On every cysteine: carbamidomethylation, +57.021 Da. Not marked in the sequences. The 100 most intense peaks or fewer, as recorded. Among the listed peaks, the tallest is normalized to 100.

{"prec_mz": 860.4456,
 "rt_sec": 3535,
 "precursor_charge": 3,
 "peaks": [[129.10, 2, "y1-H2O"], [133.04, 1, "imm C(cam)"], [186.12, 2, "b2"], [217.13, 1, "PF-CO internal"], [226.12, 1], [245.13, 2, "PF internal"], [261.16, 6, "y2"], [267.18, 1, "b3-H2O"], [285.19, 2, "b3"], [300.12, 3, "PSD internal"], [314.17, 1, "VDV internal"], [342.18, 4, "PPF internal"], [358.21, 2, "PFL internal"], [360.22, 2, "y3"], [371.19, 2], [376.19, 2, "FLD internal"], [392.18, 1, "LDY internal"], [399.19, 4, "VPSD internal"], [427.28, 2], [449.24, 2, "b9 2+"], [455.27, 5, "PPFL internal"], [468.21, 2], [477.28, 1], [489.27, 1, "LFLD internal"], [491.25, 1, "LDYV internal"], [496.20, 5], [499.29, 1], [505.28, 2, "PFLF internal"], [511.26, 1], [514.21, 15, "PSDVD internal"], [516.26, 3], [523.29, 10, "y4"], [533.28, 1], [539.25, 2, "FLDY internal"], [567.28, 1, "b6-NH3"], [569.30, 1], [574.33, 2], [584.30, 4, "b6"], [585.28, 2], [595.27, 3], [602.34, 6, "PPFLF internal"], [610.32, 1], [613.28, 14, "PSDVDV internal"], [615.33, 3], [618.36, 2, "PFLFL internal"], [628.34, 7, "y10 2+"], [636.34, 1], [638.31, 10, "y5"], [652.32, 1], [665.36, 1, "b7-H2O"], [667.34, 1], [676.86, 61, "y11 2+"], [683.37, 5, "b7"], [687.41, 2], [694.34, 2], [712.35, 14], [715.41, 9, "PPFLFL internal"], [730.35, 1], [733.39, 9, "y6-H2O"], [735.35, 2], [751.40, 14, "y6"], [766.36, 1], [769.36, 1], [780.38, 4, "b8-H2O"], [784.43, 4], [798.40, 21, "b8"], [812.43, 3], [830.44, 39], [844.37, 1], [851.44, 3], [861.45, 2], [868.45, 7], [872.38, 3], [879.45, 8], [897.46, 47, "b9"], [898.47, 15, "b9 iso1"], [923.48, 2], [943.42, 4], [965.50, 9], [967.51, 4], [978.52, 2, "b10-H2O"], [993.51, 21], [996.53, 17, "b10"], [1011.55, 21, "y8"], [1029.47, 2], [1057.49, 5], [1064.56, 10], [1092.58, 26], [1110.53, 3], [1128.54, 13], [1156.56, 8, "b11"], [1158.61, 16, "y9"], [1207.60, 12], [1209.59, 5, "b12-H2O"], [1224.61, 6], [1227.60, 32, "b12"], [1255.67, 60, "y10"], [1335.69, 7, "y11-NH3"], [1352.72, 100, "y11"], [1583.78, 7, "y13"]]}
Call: GKVPSDVDVVCAPPFLFLDYVNK (99%)
PTMs: only the fixed ones | Molecular formula: C120H183N27O34S | Error: +0.3 ppm | Matched intensity: 70% | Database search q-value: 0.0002

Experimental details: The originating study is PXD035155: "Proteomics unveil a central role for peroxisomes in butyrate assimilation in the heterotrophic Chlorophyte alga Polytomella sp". The sample derives from Polytomella sp. SAG 198.80. The sample: strain: SAG 198.80; material: cells; medium: HAP medium with acetate (1 gC/L); time: exponential growth phase. The protein sample was treated with trypsin for digestion. Instrument used: Q Exactive HF.